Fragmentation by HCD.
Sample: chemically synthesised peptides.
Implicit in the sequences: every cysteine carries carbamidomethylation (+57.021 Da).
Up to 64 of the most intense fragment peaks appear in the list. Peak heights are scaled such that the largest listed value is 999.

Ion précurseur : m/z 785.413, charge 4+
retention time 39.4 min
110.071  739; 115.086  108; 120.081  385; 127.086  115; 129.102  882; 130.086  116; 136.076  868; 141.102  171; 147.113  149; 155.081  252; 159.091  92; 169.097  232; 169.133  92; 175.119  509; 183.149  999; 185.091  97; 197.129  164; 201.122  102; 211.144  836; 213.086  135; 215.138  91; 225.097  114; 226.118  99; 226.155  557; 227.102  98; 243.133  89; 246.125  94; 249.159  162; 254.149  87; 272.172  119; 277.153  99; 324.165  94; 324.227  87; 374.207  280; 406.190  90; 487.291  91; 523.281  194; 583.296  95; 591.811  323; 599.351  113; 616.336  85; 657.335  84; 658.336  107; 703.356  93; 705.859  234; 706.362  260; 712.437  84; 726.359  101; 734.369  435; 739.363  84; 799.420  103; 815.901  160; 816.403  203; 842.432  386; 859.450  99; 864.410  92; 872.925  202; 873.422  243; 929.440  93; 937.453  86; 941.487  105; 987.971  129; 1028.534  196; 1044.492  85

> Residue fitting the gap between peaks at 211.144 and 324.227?
Difference 113.083, in line with leucine or isoleucine (L/I) (residue mass 113.084).

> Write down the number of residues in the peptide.
27 amino acid residues.

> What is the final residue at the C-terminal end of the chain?
Arginine, written R.

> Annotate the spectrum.
110.07 = Imm-H | 127.09 = int. GP-CO | 136.08 = Imm-Y | 155.08 = int. GP | 169.13 = int. VP-CO | 175.12 = y1 | 183.15 = a2 | 185.09 = int. PS | 197.13 = int. VP | 211.14 = b2 | 215.14 = int. LE-CO | 225.10 = int. HS | 226.16 = int. PK | 243.13 = int. LE | 249.16 = int. LY-CO | 277.15 = int. LY | 324.17 = int. HSV | 324.23 = b3 | 374.21 = int. PLY | 406.19 = y3 | 487.29 = int. PLYL | 523.28 = y9 2+ | 583.30 = y10-NH3 2+ | 591.81 = y10 2+ | 599.35 = int. PKPLY | 616.34 = int. PLYLE | 657.34 = y11 2+ | 705.86 = y12 2+ | 706.36 = y12 2+ isotope | 712.44 = int. PKPLYL | 734.37 = y13 2+ | 815.90 = y14 2+ | 816.40 = y14 2+ isotope | 842.43 = y7-NH3 | 859.45 = y7 | 864.41 = y15-NH3 2+ | 872.93 = y15 2+ | 873.42 = y15 2+ isotope | 937.45 = y16 2+ | 941.49 = y8-NH3 | 987.97 = y17 2+ | 1028.53 = y9-NH3

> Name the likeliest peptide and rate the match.
LPLPKPLYLETENYGPMHSVPSRIACR
Probability: 0.99

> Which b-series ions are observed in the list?
b2 and b3.

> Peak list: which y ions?
y1, y3, y7, y9, y10, y11, y12, y13, y14, y15, y16 and y17.

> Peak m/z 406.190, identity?
Identity of m/z 406.190: y3 - the last 3 residues (ACR), charge 1+.

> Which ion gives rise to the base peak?
m/z 183.149 is due to a2, that is, the first 2 residues (LP), charge 1+, minus CO.